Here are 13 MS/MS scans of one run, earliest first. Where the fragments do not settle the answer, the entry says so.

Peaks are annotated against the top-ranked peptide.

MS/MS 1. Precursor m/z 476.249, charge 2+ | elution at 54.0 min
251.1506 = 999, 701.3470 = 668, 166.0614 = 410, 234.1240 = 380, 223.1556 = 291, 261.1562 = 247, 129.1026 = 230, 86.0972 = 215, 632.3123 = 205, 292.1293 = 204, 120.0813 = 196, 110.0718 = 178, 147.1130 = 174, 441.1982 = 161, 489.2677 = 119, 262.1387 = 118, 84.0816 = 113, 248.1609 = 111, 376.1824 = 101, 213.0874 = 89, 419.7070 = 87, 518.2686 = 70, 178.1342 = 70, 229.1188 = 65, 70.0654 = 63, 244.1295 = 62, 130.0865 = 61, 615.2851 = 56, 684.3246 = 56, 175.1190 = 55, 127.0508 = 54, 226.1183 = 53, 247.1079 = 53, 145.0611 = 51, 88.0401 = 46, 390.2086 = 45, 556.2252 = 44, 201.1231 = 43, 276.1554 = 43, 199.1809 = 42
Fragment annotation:
147.1130 → y1
261.1562 → y2
376.1824 → y3
489.2677 → y4
701.3470 → y6
419.7070 → y7(2+)
251.1506 → b2
129.1026 → y1-H2O
130.0865 → y1-NH3
244.1295 → y2-NH3
684.3246 → y6-NH3
223.1556 → a2
201.1231 → internal DI-CO
213.0874 → internal PD
229.1188 → internal DI
441.1982 → internal PDID
70.0654 → Imm-P
84.0816 → Imm-K-NH3
86.0972 → Imm-L/I
88.0401 → Imm-D
110.0718 → Imm-H
Call: LHPDIDNK
Confidence: very strong
Theoretical neutral mass: 950.4821 Da

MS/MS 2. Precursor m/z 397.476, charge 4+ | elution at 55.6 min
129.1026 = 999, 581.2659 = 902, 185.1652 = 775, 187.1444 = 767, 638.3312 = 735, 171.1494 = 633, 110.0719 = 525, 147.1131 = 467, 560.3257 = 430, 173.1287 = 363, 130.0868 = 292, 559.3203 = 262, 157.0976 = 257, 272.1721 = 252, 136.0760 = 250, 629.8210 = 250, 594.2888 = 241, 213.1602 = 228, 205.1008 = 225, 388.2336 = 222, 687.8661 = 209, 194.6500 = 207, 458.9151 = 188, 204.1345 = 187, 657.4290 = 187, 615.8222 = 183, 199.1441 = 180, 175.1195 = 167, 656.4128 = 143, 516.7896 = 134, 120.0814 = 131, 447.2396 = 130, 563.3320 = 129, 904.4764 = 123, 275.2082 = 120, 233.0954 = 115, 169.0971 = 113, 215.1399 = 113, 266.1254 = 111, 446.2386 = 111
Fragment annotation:
147.1131 → y1
275.2082 → y2
194.6500 → y3(2+)
904.4764 → y7
516.7896 → y8(2+)
638.3312 → y10(2+)
687.8661 → y11(2+)
458.9151 → y11(3+)
213.1602 → b2
129.1026 → y1-H2O
130.0868 → y1-NH3
629.8210 → y10-NH3(2+)
185.1652 → a2
Call: IVVNEKESQD(+57.02)LKK
Confidence: weak
Alternative assignments: IVVNEKE(+57.02)SQDLKK - very weak
Positional isomers that this scan does not fully resolve.

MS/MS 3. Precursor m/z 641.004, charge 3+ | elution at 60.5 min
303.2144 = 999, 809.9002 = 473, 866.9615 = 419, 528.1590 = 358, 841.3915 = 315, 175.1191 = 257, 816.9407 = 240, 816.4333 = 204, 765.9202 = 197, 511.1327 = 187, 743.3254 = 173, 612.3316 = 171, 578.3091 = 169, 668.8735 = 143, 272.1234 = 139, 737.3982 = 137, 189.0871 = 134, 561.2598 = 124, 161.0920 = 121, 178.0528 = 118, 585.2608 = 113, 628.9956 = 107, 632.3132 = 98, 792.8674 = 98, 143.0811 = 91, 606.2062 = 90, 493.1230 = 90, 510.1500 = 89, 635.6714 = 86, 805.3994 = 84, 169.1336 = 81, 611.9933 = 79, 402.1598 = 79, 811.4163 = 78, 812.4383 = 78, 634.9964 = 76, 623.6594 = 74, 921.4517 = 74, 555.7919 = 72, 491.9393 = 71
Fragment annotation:
175.1191 → y1
303.2144 → y2
805.3994 → y7
555.7919 → y9(2+)
612.3316 → y10(2+)
668.8735 → y11(2+)
737.3982 → y12(2+)
765.9202 → y13(2+)
816.4333 → y14(2+)
866.9615 → y15(2+)
578.3091 → y15(3+)
611.9933 → y16(3+)
189.0871 → b2
585.2608 → b6
809.9002 → b15(2+)
272.1234 → b3-H2O
161.0920 → a2
634.9964 → p-H2O(3+)
816.9407 → y14(2+) 13C
Call: STTTGHLIYK(+14.02)C(+57.02)GGIDKR
Confidence: strong
Theoretical neutral mass: 1919.9887 Da

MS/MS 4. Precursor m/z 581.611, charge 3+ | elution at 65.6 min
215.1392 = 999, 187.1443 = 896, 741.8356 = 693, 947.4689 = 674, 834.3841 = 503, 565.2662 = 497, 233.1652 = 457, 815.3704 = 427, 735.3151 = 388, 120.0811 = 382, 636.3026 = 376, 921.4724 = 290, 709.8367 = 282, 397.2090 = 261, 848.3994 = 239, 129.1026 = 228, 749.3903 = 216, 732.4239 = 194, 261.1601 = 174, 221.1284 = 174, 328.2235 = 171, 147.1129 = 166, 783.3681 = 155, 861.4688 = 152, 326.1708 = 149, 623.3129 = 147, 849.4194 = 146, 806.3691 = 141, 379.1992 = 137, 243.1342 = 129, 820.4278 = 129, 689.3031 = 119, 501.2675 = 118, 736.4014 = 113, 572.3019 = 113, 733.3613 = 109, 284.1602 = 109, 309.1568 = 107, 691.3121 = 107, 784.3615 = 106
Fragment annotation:
147.1129 → y1
848.3994 → y8
691.3121 → y12(2+)
741.8356 → y13(2+)
815.3704 → y14(2+)
261.1601 → b2
129.1026 → y1-H2O
709.8367 → y13-CH4SO(2+)
783.3681 → y14-CH4SO(2+)
806.3691 → y14-H2O(2+)
233.1652 → a2
120.0811 → Imm-F
Call: IFTEEM(+15.99)KN(+0.98)GTEEGLK
Confidence: strong
Theoretical neutral mass: 1741.8080 Da

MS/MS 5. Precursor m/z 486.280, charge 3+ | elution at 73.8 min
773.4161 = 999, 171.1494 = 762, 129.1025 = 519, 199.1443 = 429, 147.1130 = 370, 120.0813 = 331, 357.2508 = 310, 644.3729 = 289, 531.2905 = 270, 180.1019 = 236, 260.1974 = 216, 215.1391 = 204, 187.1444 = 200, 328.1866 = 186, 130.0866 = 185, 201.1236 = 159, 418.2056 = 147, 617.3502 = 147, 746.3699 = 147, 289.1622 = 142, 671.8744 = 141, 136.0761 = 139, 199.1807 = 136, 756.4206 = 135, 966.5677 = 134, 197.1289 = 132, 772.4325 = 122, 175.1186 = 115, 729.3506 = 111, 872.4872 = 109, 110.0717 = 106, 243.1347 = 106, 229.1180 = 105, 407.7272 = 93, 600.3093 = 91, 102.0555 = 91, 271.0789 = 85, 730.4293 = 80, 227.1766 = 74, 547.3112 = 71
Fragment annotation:
147.1130 → y1
260.1974 → y2
357.2508 → y3
966.5677 → y9
671.8744 → y12(2+)
129.1025 → y1-H2O
130.0866 → y1-NH3
197.1289 → b2-CH4SO
Call: IM(+15.99)TKPGQVIDPLK at M+1
Confidence: moderate

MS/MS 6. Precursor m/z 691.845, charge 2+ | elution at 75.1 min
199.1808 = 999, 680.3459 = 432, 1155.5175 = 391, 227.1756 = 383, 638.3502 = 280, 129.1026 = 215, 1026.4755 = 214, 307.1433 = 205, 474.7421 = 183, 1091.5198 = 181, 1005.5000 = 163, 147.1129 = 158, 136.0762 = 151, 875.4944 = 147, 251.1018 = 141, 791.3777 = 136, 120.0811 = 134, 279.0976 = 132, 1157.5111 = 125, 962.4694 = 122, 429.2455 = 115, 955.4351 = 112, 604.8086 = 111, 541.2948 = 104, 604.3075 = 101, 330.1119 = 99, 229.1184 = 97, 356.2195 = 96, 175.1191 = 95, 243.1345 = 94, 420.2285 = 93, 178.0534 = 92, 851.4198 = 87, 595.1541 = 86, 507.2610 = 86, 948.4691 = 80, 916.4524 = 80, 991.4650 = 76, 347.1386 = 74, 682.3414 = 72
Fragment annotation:
147.1129 → y1
307.1433 → y2
420.2285 → y3
680.3459 → y5
955.4351 → y7
1026.4755 → y8
1155.5175 → y9
227.1756 → b2
356.2195 → b3
962.4694 → b8
129.1026 → y1-H2O
791.3777 → y6-NH3
1091.5198 → y9-CH4SO
638.3502 → b6-CH4SO
199.1808 → a2
682.3414 → p-H2O(2+)
243.1345 → internal IE
347.1386 → internal AM(+15.99)Q
136.0762 → Imm-Y
Call: LIEAM(+15.99)QPYLC(+57.02)K at M+1
Confidence: very strong
Theoretical neutral mass: 1380.6781 Da

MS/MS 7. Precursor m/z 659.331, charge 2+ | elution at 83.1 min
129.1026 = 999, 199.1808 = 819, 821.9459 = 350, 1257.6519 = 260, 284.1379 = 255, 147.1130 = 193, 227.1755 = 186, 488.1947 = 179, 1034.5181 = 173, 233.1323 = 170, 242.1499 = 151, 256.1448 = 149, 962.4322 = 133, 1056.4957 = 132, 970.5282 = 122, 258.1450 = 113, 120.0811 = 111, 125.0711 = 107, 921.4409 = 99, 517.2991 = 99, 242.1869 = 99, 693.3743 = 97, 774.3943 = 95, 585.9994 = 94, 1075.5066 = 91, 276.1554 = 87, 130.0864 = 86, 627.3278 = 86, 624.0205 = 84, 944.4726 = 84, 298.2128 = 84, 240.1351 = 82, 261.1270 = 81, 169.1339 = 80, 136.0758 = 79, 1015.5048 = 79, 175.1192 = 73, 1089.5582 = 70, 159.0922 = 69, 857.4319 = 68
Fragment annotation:
147.1130 → y1
276.1554 → y2
517.2991 → y4
774.3943 → y6
921.4409 → y7
1034.5181 → y8
284.1379 → b2
129.1026 → y1-H2O
130.0864 → y1-NH3
258.1450 → y2-H2O
857.4319 → y7-CH4SO
256.1448 → a2
627.3278 → p-CH4SO(2+)
159.0922 → Imm-W
Call: PWLM(+15.99)EQLQEK
Confidence: very strong
Theoretical neutral mass: 1316.6435 Da

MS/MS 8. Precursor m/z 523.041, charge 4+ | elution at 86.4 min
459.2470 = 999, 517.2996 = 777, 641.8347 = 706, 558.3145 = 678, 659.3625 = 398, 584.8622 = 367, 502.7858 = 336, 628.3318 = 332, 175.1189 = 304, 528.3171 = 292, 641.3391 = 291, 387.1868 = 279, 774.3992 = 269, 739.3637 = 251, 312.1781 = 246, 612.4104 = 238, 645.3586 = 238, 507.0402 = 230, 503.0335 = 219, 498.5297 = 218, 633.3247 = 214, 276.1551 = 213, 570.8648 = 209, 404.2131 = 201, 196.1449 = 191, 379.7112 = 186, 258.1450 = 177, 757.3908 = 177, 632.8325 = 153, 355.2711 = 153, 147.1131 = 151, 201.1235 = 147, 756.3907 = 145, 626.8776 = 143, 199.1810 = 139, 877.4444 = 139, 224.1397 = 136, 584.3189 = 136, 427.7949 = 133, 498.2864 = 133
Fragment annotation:
147.1131 → y1
276.1551 → y2
404.2131 → y3
517.2996 → y4
645.3586 → y5
774.3992 → y6
739.3637 → y11(2+)
355.2711 → b3
612.4104 → b6
528.3171 → b9(2+)
584.8622 → b10(2+)
258.1450 → y2-H2O
387.1868 → y3-NH3
628.3318 → y5-NH3
756.3907 → y6-H2O
507.0402 → p-CH4SO(4+)
Call: KLIGSIKPW(+31.99)LM(+15.99)EQLQEK
Confidence: strong
Theoretical neutral mass: 2088.1289 Da

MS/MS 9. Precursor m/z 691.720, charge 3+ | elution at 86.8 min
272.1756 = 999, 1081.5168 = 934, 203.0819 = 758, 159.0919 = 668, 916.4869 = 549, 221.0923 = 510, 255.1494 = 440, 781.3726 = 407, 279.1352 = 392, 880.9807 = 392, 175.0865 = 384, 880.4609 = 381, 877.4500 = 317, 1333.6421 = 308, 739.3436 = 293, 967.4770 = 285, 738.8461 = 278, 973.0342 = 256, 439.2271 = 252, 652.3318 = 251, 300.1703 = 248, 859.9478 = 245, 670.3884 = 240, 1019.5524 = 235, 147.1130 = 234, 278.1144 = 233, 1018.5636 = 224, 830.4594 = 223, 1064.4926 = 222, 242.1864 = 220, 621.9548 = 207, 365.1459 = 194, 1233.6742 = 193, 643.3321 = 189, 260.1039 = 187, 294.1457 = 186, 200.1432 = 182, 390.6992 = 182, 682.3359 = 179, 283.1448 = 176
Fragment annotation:
147.1130 → y1
1333.6421 → y10
859.9478 → y14(2+)
916.4869 → y15(2+)
973.0342 → y16(2+)
242.1864 → b2
670.3884 → p-CH4SO(3+)
159.0919 → Imm-W
Call: KLIGSIKPW(+15.99)LM(+15.99)EQLQEK
Confidence: weak

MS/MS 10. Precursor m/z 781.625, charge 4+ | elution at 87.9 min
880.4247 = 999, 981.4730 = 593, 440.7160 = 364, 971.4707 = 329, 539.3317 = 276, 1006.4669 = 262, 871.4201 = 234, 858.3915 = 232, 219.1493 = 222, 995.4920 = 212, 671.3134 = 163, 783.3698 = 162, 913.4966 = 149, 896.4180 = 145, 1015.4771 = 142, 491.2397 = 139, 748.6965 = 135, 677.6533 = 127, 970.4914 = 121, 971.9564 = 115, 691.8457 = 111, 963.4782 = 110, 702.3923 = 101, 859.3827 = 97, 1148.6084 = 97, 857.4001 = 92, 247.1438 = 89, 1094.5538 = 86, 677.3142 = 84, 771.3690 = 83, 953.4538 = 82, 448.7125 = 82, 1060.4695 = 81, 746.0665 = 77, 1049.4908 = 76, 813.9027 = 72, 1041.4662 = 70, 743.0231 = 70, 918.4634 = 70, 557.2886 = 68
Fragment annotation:
783.3698 → y7
880.4247 → y8
440.7160 → y8(2+)
981.4730 → y9
491.2397 → y9(2+)
1094.5538 → y10
557.2886 → b5
858.3915 → b8
971.4707 → b9
691.8457 → b13(2+)
813.9027 → b15(2+)
871.4201 → b16(2+)
971.9564 → b18(2+)
1015.4771 → b19(2+)
677.3142 → b19(3+)
748.6965 → b21(3+)
953.4538 → b9-H2O
1006.4669 → b19-H2O(2+)
677.6533 → b19(3+) 13C
Call: KAIEN(+0.98)GDEIPKGEPFDSNSITPGTEFMAK
Confidence: moderate

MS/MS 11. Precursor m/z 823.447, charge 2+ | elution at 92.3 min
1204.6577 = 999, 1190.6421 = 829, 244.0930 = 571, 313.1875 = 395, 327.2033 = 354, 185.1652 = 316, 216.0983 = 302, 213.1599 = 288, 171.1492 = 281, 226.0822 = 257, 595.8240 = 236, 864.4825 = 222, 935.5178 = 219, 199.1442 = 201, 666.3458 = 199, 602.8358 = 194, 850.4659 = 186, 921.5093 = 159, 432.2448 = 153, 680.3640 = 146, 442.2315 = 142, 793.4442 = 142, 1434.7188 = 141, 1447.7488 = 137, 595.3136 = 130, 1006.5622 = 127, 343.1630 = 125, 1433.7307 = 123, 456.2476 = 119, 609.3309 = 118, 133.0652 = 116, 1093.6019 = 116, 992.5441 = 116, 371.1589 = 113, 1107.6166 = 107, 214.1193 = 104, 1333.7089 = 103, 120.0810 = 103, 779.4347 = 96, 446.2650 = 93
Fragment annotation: no assignments
Call: no peptide assigned

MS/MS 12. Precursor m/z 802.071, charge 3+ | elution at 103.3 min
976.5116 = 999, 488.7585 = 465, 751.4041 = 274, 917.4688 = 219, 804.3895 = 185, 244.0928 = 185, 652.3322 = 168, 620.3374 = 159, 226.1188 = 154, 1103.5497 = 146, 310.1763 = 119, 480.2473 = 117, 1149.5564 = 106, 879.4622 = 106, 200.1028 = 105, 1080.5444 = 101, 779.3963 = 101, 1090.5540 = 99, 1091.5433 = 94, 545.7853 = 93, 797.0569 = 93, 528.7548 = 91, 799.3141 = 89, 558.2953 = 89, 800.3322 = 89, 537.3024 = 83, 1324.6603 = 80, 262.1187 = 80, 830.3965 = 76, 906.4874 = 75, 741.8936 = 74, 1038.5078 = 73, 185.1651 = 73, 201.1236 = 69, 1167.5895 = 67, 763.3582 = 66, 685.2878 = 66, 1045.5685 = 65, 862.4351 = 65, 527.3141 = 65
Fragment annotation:
310.1763 → y2
537.3024 → y4
652.3322 → y5
751.4041 → y6
879.4622 → y7
976.5116 → y8
488.7585 → y8(2+)
1090.5540 → y9
545.7853 → y9(2+)
1324.6603 → y11
244.0928 → b2
804.3895 → b7
917.4688 → b8
1080.5444 → b9
1167.5895 → b10
763.3582 → b13(2+)
862.4351 → y7-NH3
480.2473 → y8-NH3(2+)
1149.5564 → b10-H2O
226.1188 → internal PQ
262.1187 → internal FN
Call: N(+0.98)QFGKDLIYSFNPQVDNLYK
Confidence: weak
Alternative assignments: N(+0.98)QFGKDLIYSFNPQVDNIYK - weak; NQ(+0.98)FGKDLIYSFNPQVDNLYK - very weak

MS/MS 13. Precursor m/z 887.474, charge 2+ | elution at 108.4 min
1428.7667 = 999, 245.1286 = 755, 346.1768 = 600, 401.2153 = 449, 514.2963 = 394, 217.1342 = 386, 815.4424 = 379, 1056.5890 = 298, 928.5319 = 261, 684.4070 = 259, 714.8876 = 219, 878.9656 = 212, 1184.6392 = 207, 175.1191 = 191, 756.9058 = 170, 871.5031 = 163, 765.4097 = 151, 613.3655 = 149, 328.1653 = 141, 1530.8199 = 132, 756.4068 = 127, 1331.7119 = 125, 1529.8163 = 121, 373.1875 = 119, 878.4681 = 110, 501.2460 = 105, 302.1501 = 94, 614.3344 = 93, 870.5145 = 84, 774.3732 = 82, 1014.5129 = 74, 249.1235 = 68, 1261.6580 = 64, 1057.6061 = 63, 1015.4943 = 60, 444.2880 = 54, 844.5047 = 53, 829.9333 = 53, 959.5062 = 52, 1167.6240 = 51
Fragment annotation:
175.1191 → y1
401.2153 → y3
514.2963 → y4
613.3655 → y5
684.4070 → y6
815.4424 → y7
928.5319 → y8
1056.5890 → y9
1184.6392 → y10
1331.7119 → y11
1428.7667 → y12
714.8876 → y12(2+)
1529.8163 → y13
765.4097 → y13(2+)
245.1286 → b2
346.1768 → b3
959.5062 → b8
1167.6240 → y10-NH3
756.4068 → y13-H2O(2+)
756.9058 → y13-NH3(2+)
829.9333 → y14-H2O(2+)
328.1653 → b3-H2O
217.1342 → a2
878.4681 → p-H2O(2+)
878.9656 → p-NH3(2+)
249.1235 → internal FT
373.1875 → internal PFQ
501.2460 → internal PFQQ
614.3344 → internal PFQQL
1530.8199 → y13 13C
Call: PFTPFQQLMAVLPER
Confidence: very strong
Theoretical neutral mass: 1772.9284 Da

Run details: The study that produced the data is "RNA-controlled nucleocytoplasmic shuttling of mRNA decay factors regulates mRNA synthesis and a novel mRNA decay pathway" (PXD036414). Species sampled: Saccharomyces cerevisiae. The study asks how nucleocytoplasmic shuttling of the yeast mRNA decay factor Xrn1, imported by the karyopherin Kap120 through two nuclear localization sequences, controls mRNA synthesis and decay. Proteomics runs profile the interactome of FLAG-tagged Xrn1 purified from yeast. Peptides were generated by digestion with trypsin. Instrument = Q Exactive; fragmentation = HCD.